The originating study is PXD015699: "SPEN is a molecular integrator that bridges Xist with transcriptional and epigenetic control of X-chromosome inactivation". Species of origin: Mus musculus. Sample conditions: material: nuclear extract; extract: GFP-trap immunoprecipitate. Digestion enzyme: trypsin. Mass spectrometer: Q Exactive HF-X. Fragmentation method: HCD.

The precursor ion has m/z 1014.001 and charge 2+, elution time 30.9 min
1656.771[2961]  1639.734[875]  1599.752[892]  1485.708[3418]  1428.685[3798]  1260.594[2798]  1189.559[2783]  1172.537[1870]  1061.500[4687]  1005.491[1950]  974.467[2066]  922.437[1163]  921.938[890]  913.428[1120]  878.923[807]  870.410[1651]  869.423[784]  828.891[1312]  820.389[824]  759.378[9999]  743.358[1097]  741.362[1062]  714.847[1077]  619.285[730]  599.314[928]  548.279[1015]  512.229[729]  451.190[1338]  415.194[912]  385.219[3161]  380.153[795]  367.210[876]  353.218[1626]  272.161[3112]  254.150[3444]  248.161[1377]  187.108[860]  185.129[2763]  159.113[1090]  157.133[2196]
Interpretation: AISVGNGPAAQSSQPNYHTK
Assignment confidence: 99%
Modifications: none | Share of listed intensity explained: 92% | Bonds covered: 14 of 19 | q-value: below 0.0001 | Source protein: Probable JmjC domain-containing histone demethylation protein 2C (Jmjd1c, Q69ZK6) | Residues: 1341-1360 | Taxon: Mus musculus
Peak identities:
157.133 → a2
159.113 → int SV-CO
185.129 → b2
187.108 → int SV
248.161 → y2
254.150 → b3-H2O
272.161 → b3
353.218 → b4-H2O
367.210 → y3-H2O
385.219 → y3
548.279 → y4
599.314 → b7
714.847 → y13^2+
741.362 → y6-H2O
743.358 → y14^2+
759.378 → y6
828.891 → y16^2+
869.423 → y7-H2O
870.410 → y7-NH3
913.428 → y18-NH3^2+
921.938 → y18^2+
922.437 → y18^2+ M+1
974.467 → y8
1005.491 → precursor-NH3^2+
1061.500 → y9
1172.537 → y10-NH3
1189.559 → y10
1260.594 → y11
1428.685 → y13
1485.708 → y14
1599.752 → y15
1639.734 → y16-NH3
1656.771 → y16